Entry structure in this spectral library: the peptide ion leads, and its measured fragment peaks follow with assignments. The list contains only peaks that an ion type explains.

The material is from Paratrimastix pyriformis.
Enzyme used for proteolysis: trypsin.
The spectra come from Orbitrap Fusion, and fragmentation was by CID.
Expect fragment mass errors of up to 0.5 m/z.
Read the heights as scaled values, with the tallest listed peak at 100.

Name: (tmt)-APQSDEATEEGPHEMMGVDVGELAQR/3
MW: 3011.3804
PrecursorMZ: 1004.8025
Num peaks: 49
301.28 9 b1
487.28 8 y4
673.28 25 y6
674.39 9 y6 M+1
728.40 25 b5
729.46 8 b5 M+1
772.44 52 y7
773.43 24 y7 M+1
780.94 15 b13-H2O²⁺
786.45 8 y14²⁺
789.72 21 b13²⁺
834.75 9 y15²⁺
854.76 100 b14²⁺
857.43 12 b6
858.52 6 b6 M+1
863.26 11 y16²⁺
887.50 33 y8
888.56 16 y8 M+1
920.15 76 b15²⁺
928.25 22 y17²⁺
985.67 35 b16²⁺
992.70 5 y18²⁺
1014.30 22 b17²⁺
1029.49 5 b8
1030.55 4 b8 M+1
1043.65 62 y10
1044.72 22 y10 M+1
1063.43 14 b18²⁺
1121.43 79 b19²⁺
1134.06 5 y21-H2O²⁺
1140.55 4 b9-H2O
1143.33 20 y21²⁺
1158.69 16 b9
1170.49 15 b20²⁺
1174.72 37 y11
1175.60 16 y11 M+1
1263.97 17 b22²⁺
1287.76 35 b10
1288.81 24 b10 M+1
1305.74 48 y12
1306.73 23 y12 M+1
1320.12 4 b23²⁺
1344.68 21 b11
1345.74 10 b11 M+1
1355.99 10 b24²⁺
1417.69 5 y13-NH3
1434.72 23 y13
1435.83 18 y13 M+1
1668.80 4 y15
Reliability: 99%